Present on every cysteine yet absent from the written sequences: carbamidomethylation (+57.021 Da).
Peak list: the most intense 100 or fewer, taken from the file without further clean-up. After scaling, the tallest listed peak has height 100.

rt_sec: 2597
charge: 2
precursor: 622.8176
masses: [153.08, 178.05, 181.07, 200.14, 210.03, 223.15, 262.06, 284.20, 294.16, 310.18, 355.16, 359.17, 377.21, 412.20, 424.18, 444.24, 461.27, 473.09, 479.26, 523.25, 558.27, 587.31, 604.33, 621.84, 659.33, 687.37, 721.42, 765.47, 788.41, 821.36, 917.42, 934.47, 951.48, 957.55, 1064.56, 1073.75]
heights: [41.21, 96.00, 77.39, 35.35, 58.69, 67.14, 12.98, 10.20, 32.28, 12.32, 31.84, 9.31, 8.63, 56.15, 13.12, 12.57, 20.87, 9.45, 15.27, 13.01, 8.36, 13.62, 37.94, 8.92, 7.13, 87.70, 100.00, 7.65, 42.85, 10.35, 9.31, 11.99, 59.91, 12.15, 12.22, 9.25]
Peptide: [+43.0058]-HIYTPEQSVK
How sure: high
PTMs: carbamylation on the N-terminus | Molecular formula: C55H85N15O18 | Calculated mass: 1243.6197 Da | Mass error: +0.8 ppm | Share of listed intensity explained: 39% | Backbone bonds with an ion: 5 of 9 | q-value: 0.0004 | Protein match: Complement C5 isoform X1 (c5, A0A1S3PRG9) | Residues: 132-141 | Species: Salmo salar | Precursor neutral mass: 1243.621 Da | Order not fixed by the main ion series: P5-E6, Q7-K10
Peak assignments: 153.08 -> a1, 181.07 -> b1, 294.16 -> b2, 355.16 -> internal PEQ, 444.24 -> y4-NH3, 461.27 -> y4, 687.37 -> y6, 788.41 -> y7, 951.48 -> y8, 1064.56 -> y9

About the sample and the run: Source species: Salmo salar. Plasma diluted to 40 µg protein, in-solution trypsin digestion, ZipTip C18 cleanup; nanoLC on 50 cm Acclaim PepMap C18 coupled to Q Exactive, DDA top-10 HCD, label-free MS1 quantification with MaxQuant. Recorded for this sample: material: blood plasma. Cleaved with trypsin. Recorded on Q Exactive.